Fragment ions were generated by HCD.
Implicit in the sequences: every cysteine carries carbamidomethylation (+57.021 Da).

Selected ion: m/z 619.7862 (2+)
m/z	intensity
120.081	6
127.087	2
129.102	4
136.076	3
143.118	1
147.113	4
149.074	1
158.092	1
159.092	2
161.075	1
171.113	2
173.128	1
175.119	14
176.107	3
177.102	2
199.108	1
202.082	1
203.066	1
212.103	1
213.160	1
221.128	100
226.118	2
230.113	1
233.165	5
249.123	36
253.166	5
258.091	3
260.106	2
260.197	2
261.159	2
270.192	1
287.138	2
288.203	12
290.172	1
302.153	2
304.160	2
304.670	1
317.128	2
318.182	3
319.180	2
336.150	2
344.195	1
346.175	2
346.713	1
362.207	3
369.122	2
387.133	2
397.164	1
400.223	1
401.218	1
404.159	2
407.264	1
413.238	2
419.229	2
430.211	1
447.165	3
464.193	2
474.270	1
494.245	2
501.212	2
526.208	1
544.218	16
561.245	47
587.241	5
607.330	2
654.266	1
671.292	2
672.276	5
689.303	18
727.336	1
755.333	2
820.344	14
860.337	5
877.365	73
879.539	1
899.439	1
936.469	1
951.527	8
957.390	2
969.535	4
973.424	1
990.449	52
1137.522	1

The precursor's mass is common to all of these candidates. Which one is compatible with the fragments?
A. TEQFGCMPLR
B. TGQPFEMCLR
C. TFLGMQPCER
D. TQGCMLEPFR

Choose C, TFLGMQPCER.

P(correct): 0.99
Labelled peaks:
120.081	imm F
143.118	int. LG-28
158.092	y1-17
171.113	int. LG
175.119	y1
221.128	a2
226.118	int. QP
233.165	int. FL-28
249.123	b2
258.091	int. PC
260.106	int. MQ
261.159	int. FL
287.138	y2-17
302.153	int. LGM
304.160	y2
317.128	int. GMQ
318.182	int. FLG
336.150	y5-18^2
344.195	b3-18
362.207	b3
369.122	int. PCE-18
387.133	int. PCE
401.218	b4-18
419.229	b4
430.211	int. LGMQ
447.165	y3-17
464.193	y3
544.218	y4-17
561.245	y4
671.292	y5-18
672.276	y5-17
689.303	y5
820.344	y6
860.337	y7-17
877.365	y7
973.424	y8-17
990.449	y8
1137.522	y9